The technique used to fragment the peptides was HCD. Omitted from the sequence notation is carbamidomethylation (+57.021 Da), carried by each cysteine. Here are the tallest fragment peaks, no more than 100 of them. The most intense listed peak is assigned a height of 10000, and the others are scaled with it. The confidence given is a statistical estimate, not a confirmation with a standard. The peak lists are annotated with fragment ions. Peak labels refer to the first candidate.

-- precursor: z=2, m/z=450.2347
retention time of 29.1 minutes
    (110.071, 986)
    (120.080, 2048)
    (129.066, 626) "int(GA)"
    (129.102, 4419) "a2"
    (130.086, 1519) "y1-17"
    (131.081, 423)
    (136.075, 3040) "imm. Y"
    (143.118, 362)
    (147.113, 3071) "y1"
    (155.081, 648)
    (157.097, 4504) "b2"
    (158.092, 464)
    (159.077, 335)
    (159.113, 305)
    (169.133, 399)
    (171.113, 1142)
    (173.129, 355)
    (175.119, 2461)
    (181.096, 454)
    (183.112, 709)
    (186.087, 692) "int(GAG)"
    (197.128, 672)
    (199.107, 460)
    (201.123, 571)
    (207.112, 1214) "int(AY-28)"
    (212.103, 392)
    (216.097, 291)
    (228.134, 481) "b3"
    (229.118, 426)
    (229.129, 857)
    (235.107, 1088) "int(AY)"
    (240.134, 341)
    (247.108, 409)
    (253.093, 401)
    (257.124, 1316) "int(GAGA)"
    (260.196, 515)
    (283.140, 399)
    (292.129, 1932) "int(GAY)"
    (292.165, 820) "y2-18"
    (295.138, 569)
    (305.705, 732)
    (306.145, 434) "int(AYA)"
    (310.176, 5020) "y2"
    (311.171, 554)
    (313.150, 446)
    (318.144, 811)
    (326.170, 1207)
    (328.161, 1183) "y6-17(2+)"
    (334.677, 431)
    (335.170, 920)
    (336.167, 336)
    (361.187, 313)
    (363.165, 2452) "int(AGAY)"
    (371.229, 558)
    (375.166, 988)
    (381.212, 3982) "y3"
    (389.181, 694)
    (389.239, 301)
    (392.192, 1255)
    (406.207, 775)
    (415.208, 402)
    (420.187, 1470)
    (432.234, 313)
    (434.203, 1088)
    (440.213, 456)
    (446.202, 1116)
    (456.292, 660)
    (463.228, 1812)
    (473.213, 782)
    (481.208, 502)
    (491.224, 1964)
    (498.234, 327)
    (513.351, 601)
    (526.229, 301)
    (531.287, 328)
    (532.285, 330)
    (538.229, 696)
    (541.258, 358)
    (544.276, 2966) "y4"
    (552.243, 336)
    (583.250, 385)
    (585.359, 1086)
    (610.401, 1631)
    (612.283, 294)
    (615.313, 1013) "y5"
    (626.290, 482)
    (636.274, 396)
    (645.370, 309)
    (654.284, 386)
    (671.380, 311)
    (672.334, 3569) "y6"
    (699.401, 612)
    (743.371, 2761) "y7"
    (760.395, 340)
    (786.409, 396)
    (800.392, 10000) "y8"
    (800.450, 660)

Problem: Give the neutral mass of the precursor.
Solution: 898.455 Da, calculated as (m/z − 1.00728) × 2.

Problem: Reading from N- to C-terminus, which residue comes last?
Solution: Residue: lysine (K).

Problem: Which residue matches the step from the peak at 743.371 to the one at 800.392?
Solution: The gap is 57.021, which matches glycine (G), residue mass 57.021.

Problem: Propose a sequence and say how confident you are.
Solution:
1. VGAGAYAYK, 0.99

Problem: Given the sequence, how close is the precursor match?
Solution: We calculate m/z 450.2347, so the error is 0.0 ppm.

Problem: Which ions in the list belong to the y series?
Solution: y1, y2, y3, y4, y5, y6, y7 and y8.

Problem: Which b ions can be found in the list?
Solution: b2 and b3.